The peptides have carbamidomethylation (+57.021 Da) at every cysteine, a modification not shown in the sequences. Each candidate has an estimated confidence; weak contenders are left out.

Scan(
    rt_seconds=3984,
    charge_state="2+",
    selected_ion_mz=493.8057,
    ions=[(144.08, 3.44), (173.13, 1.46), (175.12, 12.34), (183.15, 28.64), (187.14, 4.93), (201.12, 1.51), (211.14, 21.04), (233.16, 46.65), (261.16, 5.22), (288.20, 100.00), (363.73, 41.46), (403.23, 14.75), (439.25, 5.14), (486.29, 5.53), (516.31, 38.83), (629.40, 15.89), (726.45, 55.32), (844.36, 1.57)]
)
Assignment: FLPLLN[Deamidated]LR (confidence 99%)
PTMs: deamidation on N6
Chemical formula: C48H79N11O11
Theoretical neutral mass: 985.5961 Da
Mass error: +0.8 ppm
Cleavages seen: 6 of 7
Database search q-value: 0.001
Annotated peaks: 175.12 = y1; 183.15 = int LP-CO; 211.14 = int LP; 233.16 = a2; 261.16 = b2; 288.20 = y2; 363.73 = y6(2+); 403.23 = y3; 439.25 = int PLLN[Deamidated]; 516.31 = y4; 629.40 = y5; 726.45 = y6

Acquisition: Proteolytic enzyme: trypsin. Spectrometer: Q Exactive HF.